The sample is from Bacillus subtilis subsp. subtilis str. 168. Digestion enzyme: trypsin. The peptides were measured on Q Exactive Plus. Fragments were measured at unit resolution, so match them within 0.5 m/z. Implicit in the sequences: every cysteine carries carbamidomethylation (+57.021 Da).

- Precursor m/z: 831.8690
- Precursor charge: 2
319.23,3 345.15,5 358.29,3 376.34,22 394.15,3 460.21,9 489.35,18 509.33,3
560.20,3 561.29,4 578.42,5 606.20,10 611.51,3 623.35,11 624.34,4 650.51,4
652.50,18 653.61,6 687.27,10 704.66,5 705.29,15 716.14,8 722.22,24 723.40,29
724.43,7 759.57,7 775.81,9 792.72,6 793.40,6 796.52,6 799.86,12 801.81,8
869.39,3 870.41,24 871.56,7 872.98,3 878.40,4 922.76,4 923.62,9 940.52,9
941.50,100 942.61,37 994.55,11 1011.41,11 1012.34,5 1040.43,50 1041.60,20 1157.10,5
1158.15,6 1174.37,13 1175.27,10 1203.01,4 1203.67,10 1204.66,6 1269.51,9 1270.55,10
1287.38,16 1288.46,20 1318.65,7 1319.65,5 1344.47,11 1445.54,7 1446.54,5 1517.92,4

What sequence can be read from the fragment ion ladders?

The uncharged mass of the precursor at m/z 831.8690 (2+) is 1661.723 Da.

Stepping through the y ions from the C-terminus, beginning from water plus a proton (19.018):
y 319.23: +300.21 = a gap, perhaps H + Y, or N + W
y 376.34: +57.11 = G
y 489.35: +113.01 = L/I
y 652.50: +163.15 = Y
y 723.40: +70.90 = A
y 870.41: +147.01 = possibly F, or M(+15.99)
y 941.50: +71.09 = A
y 1040.43: +98.93 = V
y 1203.67: +163.24 = Y
y 1318.65: +114.98 = D
MH+ minus the last y ion: 344.08 = a stretch of undetermined residues

b series from the N-terminal end, starting value H+ (1.007):
b 345.15: +344.14 = a stretch of undetermined residues
b 460.21: +115.06 = D
b 623.35: +163.14 = Y
b 722.22: +98.87 = V
b 793.40: +71.18 = A
b 940.52: +147.12 = possibly F, or M(+15.99)
b 1011.41: +70.89 = A
b 1174.37: +162.96 = Y
b 1287.38: +113.01 = L/I
b 1344.47: +57.09 = G
b 1445.54: +101.07 = T
Step from the last b ion to MH+ less water: 199.18 = a gap, perhaps A + K/Q

So far the sequence reads <344.14>DYVA<147.12>AYLGT<199.18>, with masses in place of the unread parts. Leu and Ile weigh the same, so both are written L.

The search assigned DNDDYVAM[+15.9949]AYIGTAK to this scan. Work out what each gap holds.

344.14: DND, 344.097 by calculation
147.12: M[+15.9949], 147.035 by calculation
199.18: AK, 199.132 by calculation
Total: 1661.724 Da calculated, 1661.723 Da from the precursor.

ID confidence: 0.99
Peak identities: y3 at 319.23, b3 at 345.15, y4-H2O at 358.29, y4 at 376.34, b4 at 460.21, y5 at 489.35, b5-NH3 at 606.20, b5 at 623.35, b5 M+1 at 624.34, y6 at 652.50, y6 M+1 at 653.61, b6-NH3 at 705.29, b6 at 722.22, y7 at 723.40, y7 M+1 at 724.43, b7 at 793.40, y8 at 870.41, y8 M+1 at 871.56, b8 at 940.52, y9 at 941.50, y9 M+1 at 942.61, b9 at 1011.41, b9 M+1 at 1012.34, y10 at 1040.43, y10 M+1 at 1041.60, b10 at 1174.37, b10 M+1 at 1175.27, y11 at 1203.67, y11 M+1 at 1204.66, b11-H2O at 1269.51, b11-NH3 at 1270.55, b11 at 1287.38, y12 at 1318.65, y12 M+1 at 1319.65, b12 at 1344.47, b13 at 1445.54, b13 M+1 at 1446.54